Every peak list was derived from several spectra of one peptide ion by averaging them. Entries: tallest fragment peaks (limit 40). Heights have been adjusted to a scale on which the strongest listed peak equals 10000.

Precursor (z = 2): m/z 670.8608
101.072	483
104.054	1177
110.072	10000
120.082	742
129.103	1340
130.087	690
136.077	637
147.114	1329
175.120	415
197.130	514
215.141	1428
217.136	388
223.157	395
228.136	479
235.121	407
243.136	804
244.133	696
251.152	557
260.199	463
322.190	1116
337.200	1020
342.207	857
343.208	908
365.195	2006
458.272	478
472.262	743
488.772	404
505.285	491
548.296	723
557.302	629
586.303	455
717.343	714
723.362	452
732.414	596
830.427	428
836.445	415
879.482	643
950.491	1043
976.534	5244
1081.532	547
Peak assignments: 147.114 (y1 +K); 260.199 (y2 +I); 505.285 (y4 +NM); 732.414 (y7 +GGI); 879.482 (y8 +F); 976.534 (y9 +P); 488.772 (y9²⁺); 557.302 (y10²⁺ +H); 228.136 (b2 +(+43.01)-AL); 365.195 (b3 +H); 723.362 (b7); 836.445 (b8 +I); 950.491 (b9 +N); 1081.532 (b10 +M); 129.103 (y1-H2O); 130.087 (y1-NH3); 337.200 (a3); 223.157 (int(LH-CO)); 235.121 (int(HP)); 251.152 (int(LH)); 472.262 (int(INMI)); 586.303 (int(PFGGIN)); 104.054 (M immonium); 110.072 (H immonium); 120.082 (F immonium)
Hits:
1. (+43.01)-ALHPFGGINMIK (99%)
Theoretical neutral mass: 1339.7071 Da; Share of listed intensity explained: 75%; Protein's organism: Escherichia coli

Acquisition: Organism of origin: Escherichia coli. Fragmentation | HCD.